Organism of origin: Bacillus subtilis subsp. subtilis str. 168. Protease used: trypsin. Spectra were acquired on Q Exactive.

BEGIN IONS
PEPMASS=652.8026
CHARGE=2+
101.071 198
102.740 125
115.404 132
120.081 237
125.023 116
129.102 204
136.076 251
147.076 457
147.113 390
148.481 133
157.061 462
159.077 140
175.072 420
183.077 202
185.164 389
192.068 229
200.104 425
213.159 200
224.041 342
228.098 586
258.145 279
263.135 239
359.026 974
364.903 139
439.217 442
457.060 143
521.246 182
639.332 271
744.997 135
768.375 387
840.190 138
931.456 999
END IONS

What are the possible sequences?
SSAQYESLYEK
Assignment confidence: high

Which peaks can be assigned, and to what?
101.071: immonium Q; 129.102: y1-18; 136.076: immonium Y; 147.076: a2; 147.113: y1; 157.061: b2-18; 159.077: internal-SA; 175.072: b2; 200.104: internal-AQ; 228.098: b3-18; 258.145: y2-18; 439.217: y3; 521.246: y8-18^2; 639.332: y5; 768.375: y6; 931.456: y7

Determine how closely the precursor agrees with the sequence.
The deviation from the calculated m/z of 652.8039 is -2.0 ppm.

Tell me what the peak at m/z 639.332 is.
The ion observed at m/z 639.332 is y5. It represents the last 5 residues (SLYEK), charge 1+.